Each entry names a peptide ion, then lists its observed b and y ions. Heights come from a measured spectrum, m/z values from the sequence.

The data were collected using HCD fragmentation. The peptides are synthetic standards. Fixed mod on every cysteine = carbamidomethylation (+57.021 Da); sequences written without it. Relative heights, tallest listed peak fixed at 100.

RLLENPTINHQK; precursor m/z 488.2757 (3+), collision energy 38
1. 147.113, 7 (y1)
2. 270.192, 15 (b2)
3. 275.171, 9 (y2)
4. 320.182, 1 (y5^2)
5. 383.277, 39 (b3)
6. 412.230, 20 (y3)
7. 419.233, 6 (y7^2)
8. 512.319, 75 (b4)
9. 526.273, 20 (y4)
10. 626.362, 100 (b5)
11. 639.357, 20 (y5)
12. 740.405, 16 (y6)
13. 824.462, 4 (b7)
14. 837.458, 9 (y7)
15. 937.547, 1 (b8)
16. 1051.589, 2 (b9)

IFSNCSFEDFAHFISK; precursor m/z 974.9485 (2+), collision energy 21
1. 234.145, 27 (y2)
2. 261.160, 10 (b2)
3. 347.229, 15 (y3)
4. 494.297, 24 (y4)
5. 622.265, 8 (b5)
6. 631.356, 22 (y5)
7. 702.393, 9 (y6)
8. 801.356, 17 (y13^2)
9. 801.838, 16 (b13^2)
10. 844.872, 100 (y14^2)
11. 849.462, 18 (y7)
12. 901.896, 8 (b15^2)
13. 918.406, 31 (y15^2)
14. 964.489, 12 (y8)
15. 1093.531, 14 (y9)
16. 1100.435, 10 (b9)
17. 1240.600, 10 (y10)
18. 1327.632, 26 (y11)
19. 1455.600, 11 (b12)
20. 1487.662, 13 (y12)
21. 1602.668, 14 (b13)
22. 1688.737, 10 (y14)
23. 1715.752, 14 (b14)

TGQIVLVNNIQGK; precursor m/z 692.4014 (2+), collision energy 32
1. 147.113, 18 (y1)
2. 159.076, 18 (b2)
3. 204.134, 15 (y2)
4. 287.135, 100 (b3)
5. 332.193, 21 (y3)
6. 400.219, 25 (b4)
7. 445.277, 5 (y4)
8. 499.287, 13 (b5)
9. 559.320, 11 (y5)
10. 612.372, 8 (b6)
11. 673.363, 36 (y6)
12. 772.431, 43 (y7)
13. 885.515, 69 (y8)
14. 984.584, 55 (y9)
15. 1097.668, 19 (y10)

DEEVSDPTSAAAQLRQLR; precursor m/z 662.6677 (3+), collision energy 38
1. 175.119, 11 (y1)
2. 245.077, 31 (b2)
3. 288.203, 2 (y2)
4. 374.119, 19 (b3)
5. 416.262, 1 (y3)
6. 513.812, 2 (y9^2)
7. 557.328, 3 (y10^2)
8. 607.852, 3 (y11^2)
9. 656.378, 100 (y12^2)
10. 713.892, 4 (y13^2)
11. 757.408, 18 (y14^2)
12. 806.942, 7 (y15^2)
13. 871.463, 4 (y16^2)

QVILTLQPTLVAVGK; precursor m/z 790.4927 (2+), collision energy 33
1. 147.113, 5 (y1)
2. 204.134, 31 (y2)
3. 228.134, 91 (b2)
4. 303.203, 18 (y3)
5. 341.218, 63 (b3)
6. 374.240, 35 (y4)
7. 454.302, 15 (b4)
8. 473.308, 16 (y5)
9. 555.350, 10 (b5)
10. 586.392, 7 (y6)
11. 620.387, 2 (y12^2)
12. 668.434, 5 (b6)
13. 687.440, 3 (y7)
14. 784.493, 100 (y8)
15. 796.493, 3 (b7)
16. 912.551, 23 (y9)
17. 1025.635, 25 (y10)
18. 1126.683, 37 (y11)
19. 1239.767, 25 (y12)
20. 1352.851, 17 (y13)

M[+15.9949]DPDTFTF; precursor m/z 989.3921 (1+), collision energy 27
1. 263.070, 41 (b2)
2. 267.134, 9 (y2)
3. 360.122, 10 (b3)
4. 414.202, 4 (y3)
5. 475.149, 36 (b4)
6. 515.250, 3 (y4)
7. 576.197, 56 (b5)
8. 723.265, 87 (b6)
9. 727.330, 100 (y6)
10. 824.313, 43 (b7)
11. 842.357, 2 (y7)

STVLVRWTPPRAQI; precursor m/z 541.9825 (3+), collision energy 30
1. 132.102, 6 (y1)
2. 189.087, 19 (b2)
3. 288.155, 3 (b3)
4. 341.206, 9 (y6^2)
5. 562.820, 6 (y9^2)
6. 584.352, 8 (y5)
7. 612.354, 33 (y10^2)
8. 647.375, 2 (b11^2)
9. 656.409, 3 (b6)
10. 668.896, 78 (y11^2)
11. 681.404, 27 (y6)
12. 718.430, 100 (y12^2)
13. 746.923, 3 (b13^2)
14. 768.954, 5 (y13^2)
15. 782.452, 2 (y7)
16. 842.488, 2 (b7)
17. 943.536, 3 (b8)
18. 968.531, 3 (y8)